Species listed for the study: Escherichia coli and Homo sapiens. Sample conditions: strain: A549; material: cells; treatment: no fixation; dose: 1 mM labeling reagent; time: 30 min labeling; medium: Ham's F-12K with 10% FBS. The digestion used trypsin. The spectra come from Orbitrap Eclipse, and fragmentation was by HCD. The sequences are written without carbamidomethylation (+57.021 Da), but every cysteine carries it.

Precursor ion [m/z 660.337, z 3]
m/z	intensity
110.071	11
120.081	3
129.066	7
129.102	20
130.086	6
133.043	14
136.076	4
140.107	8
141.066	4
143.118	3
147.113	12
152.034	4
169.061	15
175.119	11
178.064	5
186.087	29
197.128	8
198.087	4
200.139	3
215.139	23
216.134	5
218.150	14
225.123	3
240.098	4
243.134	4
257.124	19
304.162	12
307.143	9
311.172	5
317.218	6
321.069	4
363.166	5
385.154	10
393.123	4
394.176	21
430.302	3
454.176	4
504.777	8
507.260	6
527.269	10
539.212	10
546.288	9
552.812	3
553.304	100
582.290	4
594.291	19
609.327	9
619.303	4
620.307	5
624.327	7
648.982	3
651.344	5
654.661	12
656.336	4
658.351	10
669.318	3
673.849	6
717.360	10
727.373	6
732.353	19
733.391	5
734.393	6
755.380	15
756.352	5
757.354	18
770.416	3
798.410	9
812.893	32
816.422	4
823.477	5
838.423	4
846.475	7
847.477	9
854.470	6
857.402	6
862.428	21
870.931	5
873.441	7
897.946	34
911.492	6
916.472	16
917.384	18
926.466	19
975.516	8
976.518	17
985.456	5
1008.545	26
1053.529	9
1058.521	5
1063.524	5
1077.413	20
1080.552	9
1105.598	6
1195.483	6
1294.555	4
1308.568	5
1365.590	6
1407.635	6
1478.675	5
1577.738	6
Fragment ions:
m/z 110.071: imm H
m/z 175.119: y(1)
m/z 304.162: y(2)
m/z 527.269: y(8)++
m/z 546.288: y(4)
m/z 582.290: y(9)-H2O++
m/z 624.327: b(10)++
m/z 654.661: precursor-NH3+++
m/z 656.336: b(5)
m/z 717.360: b(12)++
m/z 727.373: b(6)
m/z 732.353: y(6)
m/z 770.416: a(7)
m/z 798.410: b(7)
m/z 838.423: b(14)++
m/z 916.472: y(7)
m/z 926.466: b(8)
m/z 1053.529: y(8)
m/z 1063.524: b(9)
Possible identities:
1. RLEEQAAQHK(prop)ADIEER 0.90
Monoisotopic mass: 1977.9868 Da; Matched intensity: 18%; Cleavages seen: 9 of 15; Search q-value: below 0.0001; Source protein: Plectin (PLEC, Q15149); Observed mass: 1977.989 Da; Order not shown by the fragments: R1-Q5, A11-D12, I13-E14